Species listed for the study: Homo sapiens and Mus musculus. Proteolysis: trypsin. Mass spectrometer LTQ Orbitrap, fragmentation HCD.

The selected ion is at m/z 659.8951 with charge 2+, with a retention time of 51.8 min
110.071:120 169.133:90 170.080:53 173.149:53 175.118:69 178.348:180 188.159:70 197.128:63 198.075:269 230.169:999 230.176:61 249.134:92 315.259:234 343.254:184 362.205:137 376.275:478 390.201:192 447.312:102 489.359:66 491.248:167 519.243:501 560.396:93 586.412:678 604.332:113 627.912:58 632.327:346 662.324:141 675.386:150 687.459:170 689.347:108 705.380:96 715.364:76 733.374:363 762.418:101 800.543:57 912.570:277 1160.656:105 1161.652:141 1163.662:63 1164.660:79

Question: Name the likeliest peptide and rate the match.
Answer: (tmt)-C(cam)ELTPLK(tmt) - 99%

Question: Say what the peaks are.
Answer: {"whole tag": 230.17, "a1": 362.21, "y1": 376.28, "b1": 390.20, "y2": 489.36, "a2": 491.25, "b2": 519.24, "y3": 586.41, "a3": 604.33, "b3": 632.33, "y4": 687.46, "a4": 705.38, "b4-H2O": 715.36, "b4": 733.37, "y5": 800.54}

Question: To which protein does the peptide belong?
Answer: WD repeat-containing protein 26 (WDR26, Q9H7D7, Homo sapiens), residues 238 to 244 (not unique: other genes encoding it, 1).

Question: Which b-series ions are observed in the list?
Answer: b1, b2, b3 and b4.

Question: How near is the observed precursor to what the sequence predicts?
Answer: Error +1.9 ppm vs. calculated m/z 659.8939.